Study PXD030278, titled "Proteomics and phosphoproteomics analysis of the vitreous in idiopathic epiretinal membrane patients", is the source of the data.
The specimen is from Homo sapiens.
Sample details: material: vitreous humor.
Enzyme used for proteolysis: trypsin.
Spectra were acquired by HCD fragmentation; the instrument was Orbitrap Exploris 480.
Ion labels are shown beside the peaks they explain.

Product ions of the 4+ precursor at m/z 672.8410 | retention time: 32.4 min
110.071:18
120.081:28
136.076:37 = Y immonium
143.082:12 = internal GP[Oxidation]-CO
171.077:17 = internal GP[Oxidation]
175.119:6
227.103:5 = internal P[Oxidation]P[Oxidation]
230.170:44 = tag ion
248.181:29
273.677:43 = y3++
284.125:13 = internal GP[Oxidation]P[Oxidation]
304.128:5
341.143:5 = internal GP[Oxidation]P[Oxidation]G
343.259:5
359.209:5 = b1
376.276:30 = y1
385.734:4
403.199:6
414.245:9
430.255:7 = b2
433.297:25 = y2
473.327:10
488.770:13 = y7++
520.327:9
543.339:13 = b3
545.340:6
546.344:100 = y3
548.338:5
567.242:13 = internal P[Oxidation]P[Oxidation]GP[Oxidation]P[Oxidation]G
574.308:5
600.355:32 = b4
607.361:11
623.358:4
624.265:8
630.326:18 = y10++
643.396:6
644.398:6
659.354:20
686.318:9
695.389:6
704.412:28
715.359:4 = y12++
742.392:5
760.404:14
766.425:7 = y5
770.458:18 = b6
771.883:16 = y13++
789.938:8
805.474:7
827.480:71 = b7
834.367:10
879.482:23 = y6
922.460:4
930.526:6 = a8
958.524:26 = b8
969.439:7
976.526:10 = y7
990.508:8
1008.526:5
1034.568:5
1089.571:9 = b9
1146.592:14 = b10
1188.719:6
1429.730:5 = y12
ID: [TMT6plex]-EALGAVGMMGP[Oxidation]P[Oxidation]GP[Oxidation]P[Oxidation]GPP[Oxidation]GYP[Oxidation]GK[TMT6plex], low; alternatively [TMT6plex]-EALGAVGMM[Oxidation]GPP[Oxidation]GP[Oxidation]P[Oxidation]GPP[Oxidation]GYP[Oxidation]GK[TMT6plex], very low
Neutral mass: 2687.335 Da